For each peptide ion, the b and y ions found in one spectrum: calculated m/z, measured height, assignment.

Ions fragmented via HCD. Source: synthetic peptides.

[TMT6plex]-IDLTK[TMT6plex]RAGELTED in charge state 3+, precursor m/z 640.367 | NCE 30
BEGIN PEAKS
134.045 [80] "y1"
263.087 [60] "y2"
343.254 [100] "b1"
364.135 [80] "y3"
458.281 [640] "b2"
477.219 [40] "y4"
515.339 [100] "b5^2+"
571.365 [40] "b3"
593.390 [100] "b6^2+"
624.343 [40] "y9^2+"
674.867 [20] "y10^2+"
721.940 [100] "b9^2+"
731.409 [1000] "y11^2+"
778.482 [40] "b10^2+"
788.923 [160] "y12^2+"
829.006 [60] "b11^2+"
893.527 [60] "b12^2+"
END PEAKS

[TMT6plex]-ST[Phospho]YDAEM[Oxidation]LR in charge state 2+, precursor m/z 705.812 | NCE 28
BEGIN PEAKS
175.119 [400] "y1"
288.203 [180] "y2"
317.202 [240] "b1"
435.238 [200] "y3"
498.216 [910] "b2"
564.281 [80] "y4"
635.318 [1000] "y5"
661.280 [60] "b3"
750.345 [150] "y6"
776.307 [600] "b4"
847.344 [90] "b5"
913.408 [910] "y7"
976.386 [150] "b6"
1236.506 [60] "b8"
END PEAKS

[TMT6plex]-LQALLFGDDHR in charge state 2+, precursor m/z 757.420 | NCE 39
BEGIN PEAKS
175.119 [300] "y1"
312.178 [1000] "y2"
343.254 [170] "b1"
427.205 [70] "y3"
471.313 [200] "b2"
542.350 [170] "b3"
599.253 [30] "y5"
655.434 [190] "b4"
670.364 [20] "b10^2+"
746.322 [30] "y6"
768.518 [120] "b5"
859.406 [20] "y7"
915.586 [70] "b6"
972.490 [20] "y8"
1087.635 [30] "b8"
1171.585 [40] "y10"
1202.662 [110] "b9"
END PEAKS

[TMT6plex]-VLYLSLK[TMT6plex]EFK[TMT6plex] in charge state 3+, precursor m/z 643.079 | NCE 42
BEGIN PEAKS
329.239 [1000] "b1"
376.276 [370] "y1"
442.323 [630] "b2"
505.326 [100] "y4^2+"
523.344 [400] "y2"
561.868 [120] "y5^2+"
605.386 [750] "b3"
638.426 [90] "b7^2+"
652.387 [290] "y3"
661.926 [160] "y7^2+"
702.947 [90] "b8^2+"
718.470 [220] "b4"
743.458 [210] "y8^2+"
776.481 [40] "b9^2+"
800.000 [250] "y9^2+"
805.502 [190] "b5"
918.586 [50] "b6"
1009.645 [70] "y4"
1122.729 [40] "y5"
1209.761 [70] "y6"
1322.845 [40] "y7"
END PEAKS

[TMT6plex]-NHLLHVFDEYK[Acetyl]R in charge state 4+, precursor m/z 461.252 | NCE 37
BEGIN PEAKS
175.119 [330] "y1"
241.140 [130] "b2^2+"
254.648 [50] "y3^2+"
282.171 [80] "b5^3+"
297.682 [270] "b3^2+"
344.213 [250] "b1"
345.224 [480] "y2"
354.224 [170] "b4^2+"
402.559 [60] "b8^3+"
422.753 [1000] "b5^2+"
472.287 [180] "b6^2+"
481.272 [540] "b2"
508.288 [520] "y3"
568.280 [50] "y8^2+"
594.356 [500] "b3"
603.335 [150] "b8^2+"
637.330 [320] "y4"
707.440 [980] "b4"
752.357 [530] "y5"
899.426 [190] "y6"
998.494 [50] "y7"
END PEAKS

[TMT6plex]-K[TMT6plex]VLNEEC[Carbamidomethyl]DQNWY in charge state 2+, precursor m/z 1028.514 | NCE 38
BEGIN PEAKS
182.081 [10] "y1"
368.160 [50] "y2"
586.358 [300] "b6^2+"
587.428 [470] "b1"
666.373 [140] "b7^2+"
686.497 [220] "b2"
723.887 [1000] "b8^2+"
787.916 [250] "b9^2+"
799.581 [140] "b3"
844.938 [170] "b10^2+"
913.624 [150] "b4"
937.977 [10] "b11^2+"
1042.666 [110] "b5"
1171.709 [100] "b6"
1331.739 [20] "b7"
1446.766 [80] "b8"
1574.825 [10] "b9"
1688.868 [10] "b10"
END PEAKS

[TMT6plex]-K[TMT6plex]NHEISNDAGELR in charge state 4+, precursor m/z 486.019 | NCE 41
BEGIN PEAKS
175.119 [400] "y1"
280.181 [140] "b3^3+"
288.203 [470] "y2"
294.218 [40] "b1^2+"
323.196 [210] "b4^3+"
351.239 [470] "b2^2+"
360.890 [30] "b5^3+"
389.901 [40] "b6^3+"
417.246 [30] "y3"
419.769 [880] "b3^2+"
474.267 [450] "y4"
484.290 [1000] "b4^2+"
540.832 [130] "b5^2+"
545.304 [260] "y5"
584.348 [70] "b6^2+"
641.369 [60] "b7^2+"
660.331 [100] "y6"
698.883 [70] "b8^2+"
701.471 [50] "b2"
774.374 [70] "y7"
861.406 [80] "y8"
END PEAKS

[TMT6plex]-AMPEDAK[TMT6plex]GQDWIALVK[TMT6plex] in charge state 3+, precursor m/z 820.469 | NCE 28
BEGIN PEAKS
301.207 [300] "b1"
376.276 [360] "y1"
432.248 [400] "b2"
475.344 [220] "y2"
588.428 [190] "y3"
601.336 [120] "b7^2+"
629.847 [50] "b8^2+"
658.343 [50] "b4"
659.465 [370] "y4"
693.876 [90] "b9^2+"
751.390 [1000] "b10^2+"
772.549 [140] "y5"
773.370 [370] "b5"
808.500 [40] "y10^2+"
844.019 [430] "y11^2+"
844.407 [160] "b6"
900.971 [240] "b12^2+"
936.490 [240] "b13^2+"
958.629 [360] "y6"
966.054 [20] "y13^2+"
993.032 [160] "b14^2+"
1014.580 [370] "y14^2+"
1042.566 [90] "b15^2+"
1073.656 [60] "y7"
1080.100 [120] "y15^2+"
1201.714 [20] "y8"
1258.736 [70] "y9"
1501.772 [20] "b10"
END PEAKS

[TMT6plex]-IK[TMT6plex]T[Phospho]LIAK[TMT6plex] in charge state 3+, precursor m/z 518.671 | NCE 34
BEGIN PEAKS
343.254 [270] "b1"
350.760 [650] "b2^2+"
376.276 [520] "y1"
441.267 [260] "b3^2+"
447.313 [1000] "y2"
497.809 [70] "b4^2+"
554.351 [370] "b5^2+"
560.397 [840] "y3"
589.869 [100] "b6^2+"
606.380 [150] "y6^2+"
673.481 [890] "y4"
END PEAKS

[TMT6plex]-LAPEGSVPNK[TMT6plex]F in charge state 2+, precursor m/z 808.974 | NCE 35
BEGIN PEAKS
343.254 [1000] "b1"
414.291 [950] "b2"
511.344 [10] "b3"
523.344 [110] "y2"
602.332 [10] "y9^2+"
637.387 [30] "y3"
640.387 [80] "b4"
697.408 [40] "b5"
726.435 [60] "b10^2+"
734.440 [890] "y4"
784.440 [180] "b6"
833.508 [50] "y5"
883.509 [130] "b7"
920.540 [20] "y6"
977.562 [80] "y7"
1094.604 [10] "b9"
1106.604 [20] "y8"
1203.657 [210] "y9"
1274.694 [70] "y10"
END PEAKS

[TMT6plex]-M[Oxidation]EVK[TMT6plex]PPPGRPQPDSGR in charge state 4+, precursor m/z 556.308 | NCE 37
BEGIN PEAKS
175.119 [188] "y1"
266.130 [47] "y5^2+"
319.172 [1000] "y3"
377.206 [31] "b1"
378.685 [94] "y7^2+"
434.199 [31] "y4"
481.791 [328] "b4^2+"
489.623 [94] "b9^3+"
506.248 [47] "b2"
530.317 [78] "b5^2+"
531.252 [438] "y5"
539.972 [94] "y13^3+"
564.660 [16] "b11^3+"
572.995 [266] "y14^3+"
582.299 [156] "y11^2+"
616.009 [266] "y15^3+"
630.826 [594] "y12^2+"
635.354 [203] "b13^3+"
655.881 [47] "b8^2+"
664.364 [47] "b14^3+"
683.371 [78] "b15^3+"
756.363 [484] "y7"
809.455 [16] "y13^2+"
END PEAKS

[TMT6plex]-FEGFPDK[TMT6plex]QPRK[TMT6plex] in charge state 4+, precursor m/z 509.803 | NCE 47
BEGIN PEAKS
315.218 [160] "y3^2+"
372.254 [680] "y5^3+"
376.276 [790] "y1"
377.239 [600] "b1"
379.248 [500] "y4^2+"
410.596 [10] "y6^3+"
442.947 [40] "y7^3+"
506.281 [670] "b2"
510.977 [50] "y9^3+"
553.991 [30] "y10^3+"
557.877 [100] "y5^2+"
563.303 [1000] "b3"
615.390 [20] "y6^2+"
629.430 [60] "y3"
640.358 [50] "b7^2+"
663.917 [70] "y7^2+"
704.387 [20] "b8^2+"
710.371 [300] "b4"
752.914 [30] "b9^2+"
757.488 [40] "y4"
765.961 [30] "y9^2+"
830.483 [30] "y10^2+"
922.451 [170] "b6"
1504.820 [10] "b9"
END PEAKS

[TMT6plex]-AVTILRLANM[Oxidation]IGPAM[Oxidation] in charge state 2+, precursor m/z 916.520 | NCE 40
BEGIN PEAKS
166.053 [320] "y1"
237.090 [200] "y2"
301.207 [1000] "b1"
334.143 [290] "y3"
391.165 [220] "y4"
400.276 [490] "b2"
498.842 [60] "b7^2+"
501.323 [470] "b3"
504.249 [30] "y5"
534.361 [90] "b8^2+"
591.382 [370] "b9^2+"
614.407 [560] "b4"
664.900 [60] "b10^2+"
727.492 [310] "b5"
749.952 [30] "b12^2+"
883.593 [70] "b6"
1067.714 [50] "b8"
1181.757 [90] "b9"
END PEAKS

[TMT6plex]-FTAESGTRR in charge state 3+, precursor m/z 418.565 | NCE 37
BEGIN PEAKS
175.119 [1000] "y1"
288.664 [310] "y5^2+"
331.220 [50] "y2"
377.239 [180] "b1"
439.228 [90] "y8^2+"
478.286 [410] "b2"
540.288 [60] "b8^2+"
549.323 [380] "b3"
678.366 [190] "b4"
705.364 [60] "y6"
877.449 [50] "y8"
END PEAKS